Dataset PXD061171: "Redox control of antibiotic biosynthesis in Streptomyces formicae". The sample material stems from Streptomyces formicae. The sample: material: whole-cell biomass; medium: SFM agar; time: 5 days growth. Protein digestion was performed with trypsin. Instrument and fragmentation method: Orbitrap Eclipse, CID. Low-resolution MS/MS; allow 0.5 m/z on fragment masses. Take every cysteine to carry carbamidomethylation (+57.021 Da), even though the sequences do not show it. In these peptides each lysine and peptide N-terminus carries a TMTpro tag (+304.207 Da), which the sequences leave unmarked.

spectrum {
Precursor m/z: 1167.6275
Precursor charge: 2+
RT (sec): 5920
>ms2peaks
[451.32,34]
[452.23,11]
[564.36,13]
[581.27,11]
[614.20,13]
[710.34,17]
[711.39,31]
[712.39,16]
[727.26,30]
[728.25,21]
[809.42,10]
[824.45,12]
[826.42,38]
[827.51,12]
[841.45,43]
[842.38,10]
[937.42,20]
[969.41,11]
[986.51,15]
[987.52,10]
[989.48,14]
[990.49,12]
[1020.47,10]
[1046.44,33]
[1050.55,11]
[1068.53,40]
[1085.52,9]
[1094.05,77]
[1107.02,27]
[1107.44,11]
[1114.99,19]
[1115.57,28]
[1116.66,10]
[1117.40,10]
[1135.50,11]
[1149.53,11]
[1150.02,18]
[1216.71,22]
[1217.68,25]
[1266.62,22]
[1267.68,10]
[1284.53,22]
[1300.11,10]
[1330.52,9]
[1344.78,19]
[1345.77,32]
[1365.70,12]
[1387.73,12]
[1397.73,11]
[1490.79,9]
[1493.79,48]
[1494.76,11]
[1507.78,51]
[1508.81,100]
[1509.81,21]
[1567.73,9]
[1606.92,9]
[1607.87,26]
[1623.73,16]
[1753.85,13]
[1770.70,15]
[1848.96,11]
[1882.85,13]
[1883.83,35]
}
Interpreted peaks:
452.23 → b1
581.27 → b2
824.45 → b4
841.45 → y7
842.38 → y7 isotope
937.42 → b5
969.41 → y8
1050.55 → b6
1068.53 → y9
1266.62 → b8
1267.68 → b8 isotope
1284.53 → y11
1365.70 → b9
1397.73 → y12
1493.79 → b10
1494.76 → b10 isotope
1567.73 → y14
1753.85 → y15
1882.85 → y16
Top hit: FEWGLITDVQPPELETR (0.90)
Modified residues: only the fixed ones
Calculated monoisotopic mass: 2333.2228 Da
Bonds covered: 9 of 16
Organism: Streptomyces formicae